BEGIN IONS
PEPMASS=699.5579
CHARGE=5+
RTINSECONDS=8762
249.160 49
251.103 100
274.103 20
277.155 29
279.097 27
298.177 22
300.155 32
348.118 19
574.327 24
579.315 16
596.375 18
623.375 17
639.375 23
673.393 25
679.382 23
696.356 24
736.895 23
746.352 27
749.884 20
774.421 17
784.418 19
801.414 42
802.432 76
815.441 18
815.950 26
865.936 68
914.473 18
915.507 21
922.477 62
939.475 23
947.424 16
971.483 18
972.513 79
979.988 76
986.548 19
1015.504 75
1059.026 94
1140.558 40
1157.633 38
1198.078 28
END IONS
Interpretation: LYSPLVELALDYSADLEEDSIGKPTHEFTLK - very strong
Modified residues: none | Chemical formula: C159H245N35O53 | Precursor error: -0.6 ppm | Cleavages seen: 19 of 30 | Protein match: Bifunctional lysine-specific demethylase and histidyl-hydroxylase (NEMVEDRAFT_v1g230798, A7SRW5) | Location: 204-234 | Measured neutral mass: 3492.753 Da
Assignments: 774.421 y6, 972.513 y8, 1157.633 y10, 579.315 y10 2+, 679.382 y12 2+, 736.895 y13 2+, 801.414 y14 2+, 865.936 y15 2+, 922.477 y16 2+, 979.988 y17 2+, 1015.504 y18 2+, 1059.026 y19 2+, 1140.558 y20 2+, 1198.078 y21 2+, 277.155 b2, 574.327 b5, 673.393 b6, 802.432 b7, 915.507 b8, 986.548 b9, 971.483 y17-NH3 2+, 784.418 b7-H2O, 249.160 a2, 251.103 internal-YS, 274.103 internal-SAD, 279.097 internal-DY, 298.177 internal-SPL, 300.155 internal-ALD, 623.375 internal-PLVELA

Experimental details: The sample comes from Nematostella vectensis. Proteolysis: trypsin. Acquisition: HCD on Q Exactive.